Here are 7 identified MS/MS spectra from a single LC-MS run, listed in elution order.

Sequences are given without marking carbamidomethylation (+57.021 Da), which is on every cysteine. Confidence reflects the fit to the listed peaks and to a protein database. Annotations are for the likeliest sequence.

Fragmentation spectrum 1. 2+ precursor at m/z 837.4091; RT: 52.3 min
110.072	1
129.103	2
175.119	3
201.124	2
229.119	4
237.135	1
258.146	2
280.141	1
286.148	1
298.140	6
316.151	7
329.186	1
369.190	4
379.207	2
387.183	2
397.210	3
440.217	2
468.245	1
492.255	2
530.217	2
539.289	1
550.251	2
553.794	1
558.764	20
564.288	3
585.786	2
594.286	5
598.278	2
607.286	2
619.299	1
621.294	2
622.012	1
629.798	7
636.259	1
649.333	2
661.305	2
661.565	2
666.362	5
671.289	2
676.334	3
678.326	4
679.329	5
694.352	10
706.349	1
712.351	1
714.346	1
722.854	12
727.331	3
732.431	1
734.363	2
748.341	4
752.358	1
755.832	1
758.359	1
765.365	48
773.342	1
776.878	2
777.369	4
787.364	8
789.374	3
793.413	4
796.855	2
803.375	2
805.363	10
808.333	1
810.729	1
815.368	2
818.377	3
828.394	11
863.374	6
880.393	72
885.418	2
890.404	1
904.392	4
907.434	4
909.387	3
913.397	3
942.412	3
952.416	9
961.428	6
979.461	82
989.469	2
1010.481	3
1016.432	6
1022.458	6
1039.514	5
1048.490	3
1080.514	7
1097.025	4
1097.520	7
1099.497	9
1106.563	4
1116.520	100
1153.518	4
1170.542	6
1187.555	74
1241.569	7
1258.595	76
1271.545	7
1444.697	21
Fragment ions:
- 175.12: y1 +R
- 564.29: y4 +NFQ
- 678.33: y5 +N
- 765.37: y6 +S
- 880.39: y7 +D
- 979.46: y8 +V
- 1116.52: y9 +H
- 558.76: y9(2+)
- 1187.56: y10 +A
- 594.29: y10(2+)
- 1258.60: y11 +A
- 629.80: y11(2+)
- 679.33: y12(2+) +V
- 1444.70: y13 +S
- 722.85: y13(2+)
- 229.12: b2 +VE
- 316.15: b3 +S
- 694.35: b7
- 793.41: b8 +V
- 397.21: b8(2+)
- 286.15: y2-17
- 661.31: y5-17
- 748.34: y6-17
- 863.37: y7-17
- 1099.50: y9-17
- 550.25: y9-17(2+)
- 1170.54: y10-17
- 1241.57: y11-17
- 621.29: y11-17(2+)
- 298.14: b3-18
- 468.25: b5-18
- 539.29: b6-18
- 201.12: a2
- 666.36: a7
- 828.39: precursor-17(2+)
- 237.14: internal-HV
- 258.15: internal-SVA
- 280.14: internal-AAH
- 379.21: internal-VAAH
- 110.07: immonium H
Possible sequences: {"VESVAAHVDSNNFQR picked at isotope +1": "99%"}
Share of listed intensity explained: 78%; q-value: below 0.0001; Order not shown by the fragments: V1-E2, N12-Q14

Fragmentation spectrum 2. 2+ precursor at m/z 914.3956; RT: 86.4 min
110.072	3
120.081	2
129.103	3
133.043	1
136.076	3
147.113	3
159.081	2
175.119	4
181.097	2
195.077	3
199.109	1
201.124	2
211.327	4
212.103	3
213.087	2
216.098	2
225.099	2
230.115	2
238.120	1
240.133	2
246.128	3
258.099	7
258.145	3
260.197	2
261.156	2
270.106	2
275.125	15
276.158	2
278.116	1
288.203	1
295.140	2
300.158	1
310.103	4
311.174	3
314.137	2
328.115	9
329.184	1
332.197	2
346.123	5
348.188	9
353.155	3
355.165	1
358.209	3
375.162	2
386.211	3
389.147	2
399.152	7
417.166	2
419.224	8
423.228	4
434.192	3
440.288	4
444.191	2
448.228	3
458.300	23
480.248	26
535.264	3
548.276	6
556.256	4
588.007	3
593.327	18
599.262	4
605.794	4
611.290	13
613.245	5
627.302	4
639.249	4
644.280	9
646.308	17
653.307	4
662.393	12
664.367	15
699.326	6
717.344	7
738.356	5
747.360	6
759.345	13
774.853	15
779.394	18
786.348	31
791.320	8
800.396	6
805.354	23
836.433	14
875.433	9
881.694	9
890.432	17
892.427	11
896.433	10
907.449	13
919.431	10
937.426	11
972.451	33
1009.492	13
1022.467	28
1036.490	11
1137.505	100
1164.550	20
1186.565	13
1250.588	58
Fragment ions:
- 147.11: y1 +K
- 276.16: y2 +E
- 423.23: y3 +F
- 480.25: y4 +G
- 593.33: y5 +L
- 664.37: y6 +A
- 779.39: y7 +D
- 907.45: y8 +Q
- 1022.47: y9 +D
- 1137.51: y10 +D
- 1250.59: y11 +L
- 346.12: b3 +ETD
- 417.17: b4 +A
- 129.10: y1-18
- 258.15: y2-18
- 890.43: y8-17
- 213.09: b2-18
- 328.12: b3-18
- 399.15: b4-18
- 300.16: internal-DAL
- 389.15: internal-CLD
- 120.08: immonium F
- 133.04: immonium C(cam)
Possible sequences: {"ETDACLDDQDALGFEK picked at isotope +1": "99%"}
Share of listed intensity explained: 39%; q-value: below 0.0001; Order not shown by the fragments: E1-D3

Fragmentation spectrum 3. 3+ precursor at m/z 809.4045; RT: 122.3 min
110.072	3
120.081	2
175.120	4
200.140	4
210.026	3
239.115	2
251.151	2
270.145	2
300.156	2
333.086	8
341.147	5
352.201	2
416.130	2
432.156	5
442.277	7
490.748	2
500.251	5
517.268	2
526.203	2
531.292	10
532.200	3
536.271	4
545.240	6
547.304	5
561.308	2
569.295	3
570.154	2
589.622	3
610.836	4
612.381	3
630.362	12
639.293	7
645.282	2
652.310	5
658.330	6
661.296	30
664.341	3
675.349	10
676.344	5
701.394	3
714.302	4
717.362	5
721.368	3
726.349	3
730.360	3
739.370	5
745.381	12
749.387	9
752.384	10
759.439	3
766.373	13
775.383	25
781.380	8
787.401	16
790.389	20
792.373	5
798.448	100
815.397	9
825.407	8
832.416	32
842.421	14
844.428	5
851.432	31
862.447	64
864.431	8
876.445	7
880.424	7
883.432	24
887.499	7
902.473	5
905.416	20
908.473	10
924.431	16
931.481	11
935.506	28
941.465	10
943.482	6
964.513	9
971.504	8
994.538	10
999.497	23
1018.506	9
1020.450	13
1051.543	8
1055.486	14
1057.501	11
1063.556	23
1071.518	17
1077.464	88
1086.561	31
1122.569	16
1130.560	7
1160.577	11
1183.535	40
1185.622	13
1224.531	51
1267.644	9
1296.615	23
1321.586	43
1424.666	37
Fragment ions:
- 175.12: y1 +R
- 664.34: y6
- 862.45: y8 +PT
- 999.50: y9 +H
- 500.25: y9(2+)
- 883.43: y15(2+)
- 333.09: b3 +DGC
- 432.16: b4 +V
- 545.24: b5 +L
- 658.33: b6 +L
- 924.43: b8 +HE
- 1183.54: b10 +MQ
- 1296.62: b11 +I
- 1424.67: b12 +Q
- 781.38: b13(2+) +H
- 880.42: b15(2+) +PT
- 442.28: y4-64
- 701.39: y7-64
- 798.45: y8-64
- 844.43: y8-18
- 935.51: y9-64
- 676.34: y12-17(2+)
- 851.43: y15-64(2+)
- 270.15: internal-PTA
- 110.07: immonium H
Possible sequences: {"DGCVLLHEMQIQHPTASM[+15.9949]IAR picked at isotope +3": "90%"}
Share of listed intensity explained: 37%; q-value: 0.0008; Order not shown by the fragments: D1-C3, H7-E8, M9-Q10, P14-T15, A16-A20

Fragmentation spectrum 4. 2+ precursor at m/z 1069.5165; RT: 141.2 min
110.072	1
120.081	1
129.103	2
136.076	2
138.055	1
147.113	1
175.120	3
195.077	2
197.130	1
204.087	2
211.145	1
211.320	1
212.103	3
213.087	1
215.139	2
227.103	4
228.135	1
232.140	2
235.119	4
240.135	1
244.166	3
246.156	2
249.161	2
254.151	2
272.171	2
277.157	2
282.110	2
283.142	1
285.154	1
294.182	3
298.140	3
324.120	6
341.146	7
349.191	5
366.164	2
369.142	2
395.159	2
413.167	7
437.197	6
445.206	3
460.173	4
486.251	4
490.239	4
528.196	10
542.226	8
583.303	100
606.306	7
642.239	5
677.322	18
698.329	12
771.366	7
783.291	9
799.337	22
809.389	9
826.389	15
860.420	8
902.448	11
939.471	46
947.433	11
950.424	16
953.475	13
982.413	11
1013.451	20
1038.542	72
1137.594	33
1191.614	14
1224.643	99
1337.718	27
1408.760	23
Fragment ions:
- 147.11: y1 +K
- 349.19: y3 +MA
- 486.25: y4 +H
- 583.30: y5 +P
- 698.33: y6 +D
- 826.39: y7 +Q
- 939.47: y8 +L
- 1038.54: y9 +V
- 1224.64: y11 +SV
- 1337.72: y12 +L
- 1408.76: y13 +A
- 212.10: b2 +NP
- 341.15: b3 +E
- 642.24: b6 +ADD
- 129.10: y1-18
- 195.08: b2-17
- 324.12: b3-17
- 395.16: b4-17
- 982.41: b10-18
- 213.09: internal-DP
- 227.10: internal-PE
- 235.12: internal-PH
- 298.14: internal-PEA
- 413.17: internal-PEAD
- 437.20: internal-PHMA
- 528.20: internal-PEADD
- 110.07: immonium H
Possible sequences: {"NPEADDSALSVVLQDPHMAK picked at isotope +1": "95%"}
Share of listed intensity explained: 65%; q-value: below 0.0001; Order not shown by the fragments: N1-P2, A4-D6, S10-V11, M18-A19

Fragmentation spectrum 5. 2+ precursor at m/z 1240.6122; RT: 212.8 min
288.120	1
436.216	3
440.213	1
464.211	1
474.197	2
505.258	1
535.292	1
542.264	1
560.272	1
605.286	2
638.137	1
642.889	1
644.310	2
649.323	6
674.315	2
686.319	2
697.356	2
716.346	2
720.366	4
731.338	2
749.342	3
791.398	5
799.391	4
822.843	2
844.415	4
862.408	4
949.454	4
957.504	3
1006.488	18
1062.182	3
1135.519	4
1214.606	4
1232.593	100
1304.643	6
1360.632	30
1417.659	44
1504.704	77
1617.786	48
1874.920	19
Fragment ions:
- 436.22: y4
- 535.29: y5 +V
- 649.32: y7 +GG
- 720.37: y8 +A
- 791.40: y9 +A
- 949.45: y11 +GT
- 1006.49: y12 +G
- 1135.52: y13 +E
- 1232.59: y14 +P
- 1360.63: y16 +GA
- 1417.66: y17 +G
- 1504.70: y18 +S
- 1617.79: y19 +L
- 1874.92: y22 +GSL
- 605.29: b6
- 749.34: b8 +GS
- 474.20: b5-18
- 644.31: b7-18
- 731.34: b8-18
- 844.42: b9-18
- 957.50: b10-18
- 288.12: internal-SEA
Possible sequences: {"GFSEALGSLLSGGAPEGGTAAGGVSSSR picked at isotope +1": "99%"}
Share of listed intensity explained: 91%; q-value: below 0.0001; Order not shown by the fragments: G1-L6, G7-S8, G13-A14, G18-T19, S25-R28

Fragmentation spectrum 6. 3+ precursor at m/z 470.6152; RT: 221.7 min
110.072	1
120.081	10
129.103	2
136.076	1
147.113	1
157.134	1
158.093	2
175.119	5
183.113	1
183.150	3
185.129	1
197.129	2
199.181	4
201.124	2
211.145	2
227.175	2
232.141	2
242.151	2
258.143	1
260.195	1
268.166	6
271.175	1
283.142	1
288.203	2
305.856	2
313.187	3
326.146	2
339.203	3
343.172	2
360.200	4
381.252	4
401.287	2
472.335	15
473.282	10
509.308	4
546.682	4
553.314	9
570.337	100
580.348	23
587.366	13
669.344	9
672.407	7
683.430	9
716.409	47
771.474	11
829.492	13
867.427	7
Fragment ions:
- 175.12: y1 +R
- 232.14: y2 +G
- 360.20: y3 +Q
- 473.28: y4 +L
- 570.34: y5 +P
- 197.13: b2 +PV
- 268.17: b3 +A
- 381.25: b4 +L
- 509.31: b5 +Q
- 580.35: b6 +A
- 158.09: y1-17
- 343.17: y3-17
- 553.31: y5-17
- 157.13: internal-AL-28
- 183.15: internal-LP-28
- 185.13: internal-AL
- 211.15: internal-LP
- 242.15: internal-LQ
- 313.19: internal-ALQ
- 339.20: internal-PLQ
- 120.08: immonium F
Possible sequences: {"PVALQAFLPLQGR": "99%"}
Share of listed intensity explained: 55%; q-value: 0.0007; Order not shown by the fragments: P1-V2, F7-L8

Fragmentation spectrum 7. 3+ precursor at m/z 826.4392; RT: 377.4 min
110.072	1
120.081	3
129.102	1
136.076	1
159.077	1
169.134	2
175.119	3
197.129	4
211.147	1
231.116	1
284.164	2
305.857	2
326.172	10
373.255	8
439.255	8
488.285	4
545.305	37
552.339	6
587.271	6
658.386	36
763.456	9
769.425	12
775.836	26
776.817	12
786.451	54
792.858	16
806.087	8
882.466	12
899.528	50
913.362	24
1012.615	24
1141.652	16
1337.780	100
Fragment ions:
- 175.12: y1 +R
- 373.26: y3 +VV
- 488.29: y4 +D
- 545.31: y5 +G
- 658.39: y6 +L
- 786.45: y7 +Q
- 899.53: y8 +L
- 1012.62: y9 +L
- 1141.65: y10 +E
- 1337.78: y12 +PV
- 159.08: b2 +SA
- 913.36: b8
- 769.43: y7-17
- 169.13: internal-PV-28
- 197.13: internal-PV
- 326.17: internal-PVE
- 439.26: internal-IPVE
- 552.34: internal-PVELL
- 120.08: immonium F
- 136.08: immonium Y
Possible sequences: {"SAAEYFDEIIPVELLQLGDVVR picked at isotope +1": "99%"}
Share of listed intensity explained: 81%; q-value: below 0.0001; Order not shown by the fragments: S1-A2, A3-E8, P11-V12

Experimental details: The study covers Homo sapiens and Toxoplasma gondii RH. The digesting enzyme was trypsin. Instrument: Q Exactive HF.